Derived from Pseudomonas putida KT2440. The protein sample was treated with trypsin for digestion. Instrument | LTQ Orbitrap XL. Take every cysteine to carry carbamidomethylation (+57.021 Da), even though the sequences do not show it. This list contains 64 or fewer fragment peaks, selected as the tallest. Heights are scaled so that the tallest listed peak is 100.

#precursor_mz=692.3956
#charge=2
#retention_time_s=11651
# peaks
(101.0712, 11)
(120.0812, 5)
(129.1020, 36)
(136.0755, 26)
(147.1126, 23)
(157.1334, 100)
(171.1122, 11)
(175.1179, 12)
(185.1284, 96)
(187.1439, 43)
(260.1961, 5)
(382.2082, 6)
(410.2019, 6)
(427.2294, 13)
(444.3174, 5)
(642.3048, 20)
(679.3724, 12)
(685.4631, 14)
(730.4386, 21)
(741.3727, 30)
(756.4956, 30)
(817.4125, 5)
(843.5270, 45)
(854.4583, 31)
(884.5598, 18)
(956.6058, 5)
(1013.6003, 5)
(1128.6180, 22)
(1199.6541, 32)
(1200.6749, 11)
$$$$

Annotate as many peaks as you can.
y1 (147.1126) | y2 (260.1961) | y4 (444.3174) | y6 (685.4631) | y7 (756.4956) | y8 (884.5598) | y9 (1013.6003) | y10 (1128.6180) | y11 (1199.6541) | b2 (185.1284) | y1-H2O (129.1020) | a2 (157.1334) | imm(Q) (101.0712)

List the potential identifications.
ALADEQALQALLK
Match confidence: 0.99

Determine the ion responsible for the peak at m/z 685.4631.
At m/z 685.4631 the ion is y6, which denotes the last 6 residues (LQALLK), charge 1+.

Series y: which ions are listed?
y1, y2, y4, y6, y7, y8, y9, y10 and y11.